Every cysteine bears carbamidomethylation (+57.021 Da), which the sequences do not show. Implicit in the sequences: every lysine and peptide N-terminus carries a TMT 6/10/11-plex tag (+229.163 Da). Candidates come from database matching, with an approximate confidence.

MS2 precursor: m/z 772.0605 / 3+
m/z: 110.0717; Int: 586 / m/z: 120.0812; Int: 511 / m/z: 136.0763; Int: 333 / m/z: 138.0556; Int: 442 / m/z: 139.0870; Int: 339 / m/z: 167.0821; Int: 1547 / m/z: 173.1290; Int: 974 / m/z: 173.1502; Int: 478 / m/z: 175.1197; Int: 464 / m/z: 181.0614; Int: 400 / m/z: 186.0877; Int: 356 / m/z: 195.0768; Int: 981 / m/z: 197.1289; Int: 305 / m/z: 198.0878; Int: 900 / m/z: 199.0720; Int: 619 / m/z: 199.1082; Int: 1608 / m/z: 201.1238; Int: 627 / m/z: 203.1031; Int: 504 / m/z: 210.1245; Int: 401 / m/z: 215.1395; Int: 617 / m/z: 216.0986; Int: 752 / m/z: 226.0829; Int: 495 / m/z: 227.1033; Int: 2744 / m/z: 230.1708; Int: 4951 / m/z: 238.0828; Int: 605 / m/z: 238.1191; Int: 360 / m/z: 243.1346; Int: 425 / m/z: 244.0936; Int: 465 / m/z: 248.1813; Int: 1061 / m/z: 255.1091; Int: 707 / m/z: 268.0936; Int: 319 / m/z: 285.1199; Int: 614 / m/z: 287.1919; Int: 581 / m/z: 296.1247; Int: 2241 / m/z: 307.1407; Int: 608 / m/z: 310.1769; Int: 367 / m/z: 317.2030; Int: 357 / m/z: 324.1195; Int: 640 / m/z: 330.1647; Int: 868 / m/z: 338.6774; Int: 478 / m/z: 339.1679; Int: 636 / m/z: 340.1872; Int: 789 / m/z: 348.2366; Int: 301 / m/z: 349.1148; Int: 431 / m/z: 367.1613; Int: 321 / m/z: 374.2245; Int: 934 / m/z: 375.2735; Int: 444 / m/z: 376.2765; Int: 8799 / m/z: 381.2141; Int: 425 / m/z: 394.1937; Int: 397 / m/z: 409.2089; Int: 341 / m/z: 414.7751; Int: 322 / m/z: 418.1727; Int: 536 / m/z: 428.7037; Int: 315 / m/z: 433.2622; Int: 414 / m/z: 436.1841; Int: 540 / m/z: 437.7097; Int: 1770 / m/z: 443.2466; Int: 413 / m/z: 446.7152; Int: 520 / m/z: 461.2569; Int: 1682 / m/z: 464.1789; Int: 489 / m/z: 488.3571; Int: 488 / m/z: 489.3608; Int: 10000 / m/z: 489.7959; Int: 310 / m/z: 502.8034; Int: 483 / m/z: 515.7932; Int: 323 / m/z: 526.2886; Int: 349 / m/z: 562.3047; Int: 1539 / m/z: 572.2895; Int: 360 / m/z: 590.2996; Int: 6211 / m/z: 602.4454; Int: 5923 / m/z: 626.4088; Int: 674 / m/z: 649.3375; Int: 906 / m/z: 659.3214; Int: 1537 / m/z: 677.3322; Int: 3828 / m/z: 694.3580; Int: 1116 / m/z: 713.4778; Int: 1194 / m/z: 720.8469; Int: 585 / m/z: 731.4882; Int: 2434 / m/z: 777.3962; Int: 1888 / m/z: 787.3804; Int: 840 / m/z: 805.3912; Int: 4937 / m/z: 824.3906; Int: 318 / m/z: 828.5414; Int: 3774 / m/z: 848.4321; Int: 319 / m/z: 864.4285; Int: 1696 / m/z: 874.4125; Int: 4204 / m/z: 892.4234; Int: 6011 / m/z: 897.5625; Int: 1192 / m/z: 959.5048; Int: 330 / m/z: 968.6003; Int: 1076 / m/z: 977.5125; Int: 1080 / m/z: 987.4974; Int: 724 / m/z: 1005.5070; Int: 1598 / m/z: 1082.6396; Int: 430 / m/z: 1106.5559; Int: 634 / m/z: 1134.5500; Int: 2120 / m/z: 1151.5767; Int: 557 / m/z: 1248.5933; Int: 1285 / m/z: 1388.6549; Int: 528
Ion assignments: {"376.2765": "y1 +K", "489.3608": "y2 +L", "602.4454": "y3 +I", "731.4882": "y4 +E", "828.5414": "y5 +P", "414.7751": "y5++", "287.1919": "b1 +G", "374.2245": "b2 +S", "461.2569": "b3 +S", "590.2996": "b4 +E", "677.3322": "b5 +S", "805.3912": "b6 +Q", "892.4234": "b7 +S", "1005.5070": "b8 +L", "1134.5500": "b9 +E", "1248.5933": "b10 +N", "713.4778": "y4-H2O", "897.5625": "y6-H3PO4", "968.6003": "y7-H3PO4", "1082.6396": "y8-H3PO4", "443.2466": "b3-H2O", "572.2895": "b4-H2O", "659.3214": "b5-H2O", "787.3804": "b6-H2O", "874.4125": "b7-H2O", "987.4974": "b8-H2O", "1388.6549": "b12-H3PO4", "433.2622": "a3", "562.3047": "a4", "649.3375": "a5", "777.3962": "a6", "864.4285": "a7", "977.5125": "a8", "1106.5559": "a9", "173.1290": "internal SL-CO", "186.0877": "internal NA", "198.0878": "internal SQ-H2O", "199.1082": "internal PE-CO", "201.1238": "internal SL", "215.1395": "internal LE-CO", "216.0986": "internal SQ", "226.0829": "internal EN-H2O", "227.1033": "internal PE", "243.1346": "internal LE", "244.0936": "internal EN", "330.1647": "internal SLE", "340.1872": "internal PEI", "230.1708": "cleaved tag"}
Match: GSSESQSLENAS[Phospho]PEILK - 99%
Mods: phosphorylation on S12
Formula: C89[13C]8H163N22[15N]2O38P
Calculated monoisotopic mass: 2313.1507 Da
Error: +3.9 ppm
Cleavages seen: 15 of 16
Order taken from the database: A11-S12

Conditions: Sample source (organism): Mus musculus. Sample details: strain: C57BL/6J; material: pancreatic islets.